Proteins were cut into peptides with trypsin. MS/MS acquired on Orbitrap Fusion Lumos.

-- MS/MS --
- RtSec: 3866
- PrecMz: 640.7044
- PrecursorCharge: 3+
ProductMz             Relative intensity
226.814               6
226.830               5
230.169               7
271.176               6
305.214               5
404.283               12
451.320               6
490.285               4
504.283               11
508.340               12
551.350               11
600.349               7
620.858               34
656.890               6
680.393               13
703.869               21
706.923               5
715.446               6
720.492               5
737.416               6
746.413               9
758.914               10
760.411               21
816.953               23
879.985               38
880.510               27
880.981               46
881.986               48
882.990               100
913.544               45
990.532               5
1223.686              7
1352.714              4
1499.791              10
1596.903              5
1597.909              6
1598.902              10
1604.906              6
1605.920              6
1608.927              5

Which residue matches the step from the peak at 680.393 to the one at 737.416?
The distance between the peaks is 57.023, which fits the residue mass of glycine (G), 57.021.

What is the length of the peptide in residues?
The peptide is 14 residues long.

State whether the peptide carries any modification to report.
Yes, it is modified: a TMTpro tag on the N-terminus.

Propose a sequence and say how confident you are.
* (tmtpro)-VFEGNRPTNSILLR [99%]

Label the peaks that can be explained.
y2-NH3 (271.176), cleaved tag (305.214), b1 (404.283), b6²⁺ (504.283), b2 (551.350), y11²⁺ (620.858), b3 (680.393), b10²⁺ (703.869), y6 (715.446), b4 (737.416), y13²⁺ (758.914), b11²⁺ (760.411), b12²⁺ (816.953), y8 (913.544), b6-NH3 (990.532), y11-NH3 (1223.686), y12-NH3 (1352.714), y13-NH3 (1499.791)

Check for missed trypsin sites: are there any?
It has none.